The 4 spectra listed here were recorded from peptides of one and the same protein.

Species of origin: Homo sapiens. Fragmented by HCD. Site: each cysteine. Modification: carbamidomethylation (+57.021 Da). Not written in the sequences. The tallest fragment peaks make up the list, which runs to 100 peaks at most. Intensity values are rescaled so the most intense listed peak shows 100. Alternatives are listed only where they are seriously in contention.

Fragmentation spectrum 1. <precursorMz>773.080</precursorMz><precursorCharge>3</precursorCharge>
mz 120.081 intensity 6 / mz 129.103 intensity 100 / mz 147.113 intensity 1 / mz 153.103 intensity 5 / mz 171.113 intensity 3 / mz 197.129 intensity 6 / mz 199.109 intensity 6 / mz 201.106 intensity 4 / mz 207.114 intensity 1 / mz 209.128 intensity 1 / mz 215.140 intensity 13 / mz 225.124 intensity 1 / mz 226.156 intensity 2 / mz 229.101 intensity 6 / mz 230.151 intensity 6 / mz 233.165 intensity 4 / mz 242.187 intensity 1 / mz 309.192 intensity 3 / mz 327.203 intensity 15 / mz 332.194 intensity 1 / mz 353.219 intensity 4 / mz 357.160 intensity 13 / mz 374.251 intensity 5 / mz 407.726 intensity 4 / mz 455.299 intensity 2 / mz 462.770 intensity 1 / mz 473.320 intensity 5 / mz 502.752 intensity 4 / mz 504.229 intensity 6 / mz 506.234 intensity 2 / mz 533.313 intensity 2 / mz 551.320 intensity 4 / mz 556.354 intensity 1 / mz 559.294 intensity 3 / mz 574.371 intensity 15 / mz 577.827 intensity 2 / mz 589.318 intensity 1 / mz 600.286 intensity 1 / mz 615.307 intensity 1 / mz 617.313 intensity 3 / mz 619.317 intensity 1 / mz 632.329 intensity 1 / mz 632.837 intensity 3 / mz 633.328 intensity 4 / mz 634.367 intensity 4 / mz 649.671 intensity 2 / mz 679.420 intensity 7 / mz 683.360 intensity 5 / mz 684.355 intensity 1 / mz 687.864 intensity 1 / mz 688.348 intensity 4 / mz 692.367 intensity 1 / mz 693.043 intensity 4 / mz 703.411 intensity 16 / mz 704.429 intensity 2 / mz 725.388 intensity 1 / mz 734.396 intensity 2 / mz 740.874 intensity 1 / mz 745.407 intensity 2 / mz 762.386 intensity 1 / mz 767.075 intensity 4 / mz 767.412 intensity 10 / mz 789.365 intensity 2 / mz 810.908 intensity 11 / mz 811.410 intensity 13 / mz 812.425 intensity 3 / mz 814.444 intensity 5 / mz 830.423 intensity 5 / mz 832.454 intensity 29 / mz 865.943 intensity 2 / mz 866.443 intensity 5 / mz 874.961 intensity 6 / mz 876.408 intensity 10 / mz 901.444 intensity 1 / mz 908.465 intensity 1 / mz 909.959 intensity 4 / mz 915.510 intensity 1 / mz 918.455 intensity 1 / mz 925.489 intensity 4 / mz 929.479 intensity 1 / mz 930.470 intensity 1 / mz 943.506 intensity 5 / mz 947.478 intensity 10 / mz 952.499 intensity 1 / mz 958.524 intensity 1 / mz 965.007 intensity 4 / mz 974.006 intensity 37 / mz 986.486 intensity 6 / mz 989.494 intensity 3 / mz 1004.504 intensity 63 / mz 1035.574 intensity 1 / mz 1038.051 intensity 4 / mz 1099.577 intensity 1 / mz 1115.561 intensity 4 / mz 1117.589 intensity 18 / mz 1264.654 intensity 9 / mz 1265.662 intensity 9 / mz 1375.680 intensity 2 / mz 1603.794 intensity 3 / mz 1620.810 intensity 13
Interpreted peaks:
374.251: y3 +RKA
473.320: y4 +V
574.371: y5 +T
703.411: y6 +E
832.454: y7 +E
947.478: y8 +D
1004.504: y9 +G
502.752: y9 2+
1117.589: y10 +L
559.294: y10 2+
1264.654: y11 +F
632.837: y11 2+
762.386: y13 2+ +MQ
1620.810: y14 +P
810.908: y14 2+
874.961: y15 2+ +K
925.489: y16 2+ +T
974.006: y17 2+ +P
649.671: y17 3+
1038.051: y18 2+ +K
692.367: y18 3+
556.354: y5-H2O
814.444: y7-H2O
407.726: y7-H2O 2+
929.479: y8-H2O
930.470: y8-NH3
986.486: y9-H2O
1099.577: y10-H2O
1375.680: y12-NH3
687.864: y12-H2O 2+
688.348: y12-NH3 2+
1603.794: y14-NH3
865.943: y15-H2O 2+
866.443: y15-NH3 2+
965.007: y17-H2O 2+
225.124: b2-H2O
353.219: b3-H2O
551.320: b5-H2O
679.420: b6-H2O
1035.574: b9-H2O
734.396: b13-H2O 2+
215.140: a2
767.075: precursor-H2O 3+
767.412: precursor-NH3 3+
171.113: internal-LG
199.109: internal-PT
201.106: internal-PM-CO
226.156: internal-KP
229.101: internal-PM
230.151: internal-TK
242.187: internal-LK
309.192: internal-KPT-H2O
327.203: internal-KPT
357.160: internal-PMQ
455.299: internal-KPTK
504.229: internal-PMQF
617.313: internal-PMQFL
683.360: internal-PTKPMQ
120.081: Imm-F
811.410: y14 2+ isotope
1265.662: y11 isotope
Suggested sequence: ELKPTKPMQFLGDEETVRKA, probability 0.99

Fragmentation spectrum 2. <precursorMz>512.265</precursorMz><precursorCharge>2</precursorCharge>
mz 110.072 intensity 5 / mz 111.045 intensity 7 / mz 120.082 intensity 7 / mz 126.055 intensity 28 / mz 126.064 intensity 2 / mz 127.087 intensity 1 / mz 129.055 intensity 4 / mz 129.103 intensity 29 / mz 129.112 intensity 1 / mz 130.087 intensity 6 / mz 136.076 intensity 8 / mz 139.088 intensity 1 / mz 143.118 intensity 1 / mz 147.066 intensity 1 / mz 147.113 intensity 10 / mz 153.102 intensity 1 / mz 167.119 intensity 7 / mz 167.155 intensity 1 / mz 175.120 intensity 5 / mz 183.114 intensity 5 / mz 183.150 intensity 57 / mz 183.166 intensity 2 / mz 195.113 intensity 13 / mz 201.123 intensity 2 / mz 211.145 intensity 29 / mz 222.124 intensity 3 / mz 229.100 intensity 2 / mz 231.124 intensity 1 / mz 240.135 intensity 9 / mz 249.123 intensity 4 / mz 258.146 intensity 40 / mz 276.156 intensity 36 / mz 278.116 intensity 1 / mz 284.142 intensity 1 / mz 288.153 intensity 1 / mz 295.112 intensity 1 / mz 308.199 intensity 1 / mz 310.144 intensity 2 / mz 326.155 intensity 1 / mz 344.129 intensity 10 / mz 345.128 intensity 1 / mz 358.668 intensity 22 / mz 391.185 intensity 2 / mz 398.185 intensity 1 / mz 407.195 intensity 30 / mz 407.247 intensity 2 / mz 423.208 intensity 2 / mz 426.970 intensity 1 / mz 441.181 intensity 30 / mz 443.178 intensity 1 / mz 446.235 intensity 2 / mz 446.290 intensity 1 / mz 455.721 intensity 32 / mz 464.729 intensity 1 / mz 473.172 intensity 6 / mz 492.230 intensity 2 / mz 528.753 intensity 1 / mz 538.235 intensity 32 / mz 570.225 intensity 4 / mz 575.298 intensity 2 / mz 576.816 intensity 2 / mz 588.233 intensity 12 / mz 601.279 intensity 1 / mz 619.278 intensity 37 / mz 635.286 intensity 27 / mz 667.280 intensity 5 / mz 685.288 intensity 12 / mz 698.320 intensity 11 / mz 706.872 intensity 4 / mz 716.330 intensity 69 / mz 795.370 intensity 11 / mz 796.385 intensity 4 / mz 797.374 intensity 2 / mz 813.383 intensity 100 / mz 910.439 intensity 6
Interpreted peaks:
147.113: y1 +K
276.156: y2 +E
391.185: y3 +D
619.278: y5 +PM
310.144: y5 2+
716.330: y6 +P
358.668: y6 2+
813.383: y7 +P
407.195: y7 2+
910.439: y8 +P
455.721: y8 2+
211.145: b2 +IP
308.199: b3 +P
129.103: y1-H2O
130.087: y1-NH3
258.146: y2-H2O
698.320: y6-H2O
795.370: y7-H2O
183.150: a2
167.119: internal-PP-CO
195.113: internal-PP
229.100: internal-PM
326.155: internal-PPM
344.129: internal-PMD
423.208: internal-PPPM
441.181: internal-PPMD
473.172: internal-PMDE
538.235: internal-PPPMD
570.225: internal-PPMDE
635.286: internal-PPPPMD
667.280: internal-PPPMDE
Suggested sequence: IPPPPMDEK, probability 0.99

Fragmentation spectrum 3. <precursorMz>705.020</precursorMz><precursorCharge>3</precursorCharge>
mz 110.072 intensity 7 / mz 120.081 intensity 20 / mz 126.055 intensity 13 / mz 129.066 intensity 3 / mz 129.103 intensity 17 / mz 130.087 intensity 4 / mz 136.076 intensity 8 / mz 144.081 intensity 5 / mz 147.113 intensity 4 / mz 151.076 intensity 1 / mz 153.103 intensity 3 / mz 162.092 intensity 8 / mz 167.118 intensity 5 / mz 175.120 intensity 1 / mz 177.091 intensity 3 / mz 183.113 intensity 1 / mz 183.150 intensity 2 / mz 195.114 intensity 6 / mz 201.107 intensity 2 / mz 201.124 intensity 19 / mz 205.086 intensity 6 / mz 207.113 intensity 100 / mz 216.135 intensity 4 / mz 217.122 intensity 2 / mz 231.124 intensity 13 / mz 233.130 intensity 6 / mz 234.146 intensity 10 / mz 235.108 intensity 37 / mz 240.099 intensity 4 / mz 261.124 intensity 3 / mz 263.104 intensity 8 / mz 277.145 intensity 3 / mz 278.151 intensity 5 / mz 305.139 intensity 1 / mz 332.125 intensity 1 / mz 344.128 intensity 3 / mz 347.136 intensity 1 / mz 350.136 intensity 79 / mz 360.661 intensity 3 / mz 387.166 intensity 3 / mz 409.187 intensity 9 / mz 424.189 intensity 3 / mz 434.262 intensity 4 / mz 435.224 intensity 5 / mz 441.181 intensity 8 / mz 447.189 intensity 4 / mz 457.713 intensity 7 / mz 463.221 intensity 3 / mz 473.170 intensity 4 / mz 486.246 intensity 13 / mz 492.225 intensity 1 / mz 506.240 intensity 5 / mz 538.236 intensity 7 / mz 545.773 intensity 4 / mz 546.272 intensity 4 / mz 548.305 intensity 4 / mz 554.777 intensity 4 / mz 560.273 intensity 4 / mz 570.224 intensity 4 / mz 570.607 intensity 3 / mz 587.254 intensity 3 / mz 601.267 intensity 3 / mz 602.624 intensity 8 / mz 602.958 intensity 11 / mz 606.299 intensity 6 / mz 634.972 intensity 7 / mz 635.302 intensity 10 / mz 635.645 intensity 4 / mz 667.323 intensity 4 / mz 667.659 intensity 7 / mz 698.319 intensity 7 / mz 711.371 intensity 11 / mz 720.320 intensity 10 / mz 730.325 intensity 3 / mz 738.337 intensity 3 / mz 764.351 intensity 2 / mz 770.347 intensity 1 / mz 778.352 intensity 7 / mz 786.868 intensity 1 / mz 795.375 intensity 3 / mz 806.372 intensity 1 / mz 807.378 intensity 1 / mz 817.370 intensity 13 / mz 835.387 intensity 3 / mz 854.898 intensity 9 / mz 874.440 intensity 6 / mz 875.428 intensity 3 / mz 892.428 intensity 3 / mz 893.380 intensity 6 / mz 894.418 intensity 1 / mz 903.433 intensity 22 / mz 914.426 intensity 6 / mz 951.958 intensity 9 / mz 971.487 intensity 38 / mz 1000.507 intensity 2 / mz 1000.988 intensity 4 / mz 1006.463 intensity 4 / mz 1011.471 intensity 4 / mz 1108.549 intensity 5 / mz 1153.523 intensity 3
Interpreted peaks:
147.113: y1 +K
234.146: y2 +S
434.262: y4 +SI
548.305: y5 +N
711.371: y6 +Y
874.440: y7 +Y
971.487: y8 +P
486.246: y8 2+
1108.549: y9 +H
554.777: y9 2+
806.372: y13 2+
854.898: y14 2+ +P
903.433: y15 2+ +P
602.624: y15 3+
951.958: y16 2+ +P
634.972: y16 3+
667.323: y17 3+ +P
129.103: y1-H2O
130.087: y1-NH3
216.135: y2-H2O
217.122: y2-NH3
545.773: y9-H2O 2+
894.418: y15-H2O 2+
183.150: a2
344.128: internal-PMD
424.189: internal-PYY
441.181: internal-YYN
473.170: internal-PMDE
538.236: internal-PPPMD
570.224: internal-PPMDE
601.267: internal-PMDEK
698.319: internal-PPMDEK
110.072: Imm-H
136.076: Imm-Y
546.272: y9-H2O 2+ isotope
602.958: y15 3+ isotope
635.302: y16 3+ isotope
667.659: y17 3+ isotope
Suggested sequence: IPPPPMDEKHPYYNSISK, probability 0.99

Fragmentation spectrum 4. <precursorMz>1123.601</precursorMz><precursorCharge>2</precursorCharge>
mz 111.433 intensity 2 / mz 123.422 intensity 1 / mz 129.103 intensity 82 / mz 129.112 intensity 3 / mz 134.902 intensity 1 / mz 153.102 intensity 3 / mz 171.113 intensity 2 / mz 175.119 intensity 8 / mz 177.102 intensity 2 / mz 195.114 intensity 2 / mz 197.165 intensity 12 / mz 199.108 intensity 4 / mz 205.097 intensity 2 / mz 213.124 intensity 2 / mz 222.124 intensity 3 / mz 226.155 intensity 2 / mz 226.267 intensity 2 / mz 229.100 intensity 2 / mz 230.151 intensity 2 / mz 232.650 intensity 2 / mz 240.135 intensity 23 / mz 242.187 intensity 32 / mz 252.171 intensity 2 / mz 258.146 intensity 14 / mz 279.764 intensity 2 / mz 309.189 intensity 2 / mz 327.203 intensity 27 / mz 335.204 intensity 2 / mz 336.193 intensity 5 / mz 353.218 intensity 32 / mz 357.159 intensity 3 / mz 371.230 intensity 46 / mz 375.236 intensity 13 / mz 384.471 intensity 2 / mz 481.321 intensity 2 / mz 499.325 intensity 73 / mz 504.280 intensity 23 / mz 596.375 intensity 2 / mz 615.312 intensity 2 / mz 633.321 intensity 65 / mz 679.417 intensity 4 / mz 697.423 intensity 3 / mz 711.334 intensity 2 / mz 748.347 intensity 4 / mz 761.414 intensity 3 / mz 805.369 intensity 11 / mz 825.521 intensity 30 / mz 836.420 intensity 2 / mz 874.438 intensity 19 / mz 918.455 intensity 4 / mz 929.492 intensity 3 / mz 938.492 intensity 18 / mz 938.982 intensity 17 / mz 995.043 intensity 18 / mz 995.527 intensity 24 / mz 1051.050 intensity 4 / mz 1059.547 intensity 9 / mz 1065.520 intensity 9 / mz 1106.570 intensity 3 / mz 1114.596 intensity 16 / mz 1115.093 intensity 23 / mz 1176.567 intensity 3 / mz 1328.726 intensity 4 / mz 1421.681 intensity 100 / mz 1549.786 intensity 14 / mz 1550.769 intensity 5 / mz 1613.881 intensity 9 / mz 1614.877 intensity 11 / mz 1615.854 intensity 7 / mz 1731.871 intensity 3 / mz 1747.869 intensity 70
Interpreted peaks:
175.119: y1 +R
375.236: y3 +TV
504.280: y4 +E
633.321: y5 +E
748.347: y6 +D
805.369: y7 +G
918.455: y8 +L
1065.520: y9 +F
1421.681: y12 +PMQ
711.334: y12 2+
1549.786: y13 +K
1747.869: y15 +PT
874.438: y15 2+
938.492: y16 2+ +K
995.043: y17 2+ +L
1059.547: y18 2+ +E
258.146: b2 +KE
371.230: b3 +L
499.325: b4 +K
596.375: b5 +P
697.423: b6 +T
825.521: b7 +K
1328.726: b11
1613.881: b14 +LGD
615.312: y5-H2O
1176.567: y10-NH3
929.492: y16-H2O 2+
1051.050: y18-NH3 2+
240.135: b2-H2O
353.218: b3-H2O
481.321: b4-H2O
679.417: b6-H2O
230.151: a2
1114.596: precursor-H2O 2+
1115.093: precursor-NH3 2+
171.113: internal-LG
199.108: internal-PT
226.155: internal-KP
229.100: internal-PM
242.187: internal-LK
327.203: internal-KPT
357.159: internal-PMQ
129.112: Imm-R
1614.877: b14 isotope
Suggested sequence: KELKPTKPMQFLGDEETVR, probability 0.99

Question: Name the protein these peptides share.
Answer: Phosphoglycerate mutase 2 (PGAM2, P15259).

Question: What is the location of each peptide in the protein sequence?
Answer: IPPPPMDEK (121-129), IPPPPMDEKHPYYNSISK (121-138), KELKPTKPMQFLGDEETVR (222-240), ELKPTKPMQFLGDEETVRKA (223-242).

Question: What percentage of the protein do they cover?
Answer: They account for 39 of the protein's 253 residues (15%).